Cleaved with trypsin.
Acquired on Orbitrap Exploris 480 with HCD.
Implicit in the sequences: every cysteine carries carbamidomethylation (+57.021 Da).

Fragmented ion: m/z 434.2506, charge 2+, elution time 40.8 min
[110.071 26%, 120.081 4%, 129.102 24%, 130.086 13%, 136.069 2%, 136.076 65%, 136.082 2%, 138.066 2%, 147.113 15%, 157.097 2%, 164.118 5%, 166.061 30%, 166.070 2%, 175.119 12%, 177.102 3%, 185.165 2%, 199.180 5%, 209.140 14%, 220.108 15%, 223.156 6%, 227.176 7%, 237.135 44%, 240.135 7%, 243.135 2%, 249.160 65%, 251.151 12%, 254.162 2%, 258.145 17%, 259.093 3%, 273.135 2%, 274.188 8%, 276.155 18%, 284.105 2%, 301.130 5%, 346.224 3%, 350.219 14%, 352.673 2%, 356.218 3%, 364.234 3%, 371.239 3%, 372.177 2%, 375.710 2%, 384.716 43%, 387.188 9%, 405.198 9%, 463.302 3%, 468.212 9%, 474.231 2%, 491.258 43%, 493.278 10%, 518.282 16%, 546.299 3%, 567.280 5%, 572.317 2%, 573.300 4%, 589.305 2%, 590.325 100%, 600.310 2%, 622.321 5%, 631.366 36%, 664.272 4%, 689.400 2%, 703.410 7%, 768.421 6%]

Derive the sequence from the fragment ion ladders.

Charge 2+ and m/z 434.2506 put the neutral mass of the precursor at 866.487 Da.

y series, read from the C-terminus, beginning at water plus a proton (19.018):
y1 147.113: +128.095 = K
y2 276.155: +129.042 = E
y3 405.198: +129.043 = E
y4 518.282: +113.084 = L/I
y5 631.366: +113.084 = L/I
y6 768.421: +137.055 = H
Taking the last y ion from MH+ leaves 99.07 = V

b ions read from the N-terminal end; the starting point is a proton (1.007):
b2 237.135: +236.128 = possibly H + V
b3 350.219: +113.084 = L/I
b4 463.302: +113.083 = L/I
How far from the last b ion to MH+ minus water? 386.18 = a gap of unknown composition

Sequence matched: VHLLEEK (theoretical mass 866.486 Da). The ladders do not distinguish L from I.

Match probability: 99%
Fragment annotation:
110.071: imm H
129.102: y1-18
130.086: y1-17
147.113: y1
209.140: a2
237.135: b2
258.145: y2-18
276.155: y2
350.219: b3
356.218: int. LLE
364.234: int. HLL
372.177: int. LEE
375.710: y6-18^2
384.716: y6^2
387.188: y3-18
405.198: y3
463.302: b4
493.278: int. HLLE
518.282: y4
631.366: y5
768.421: y6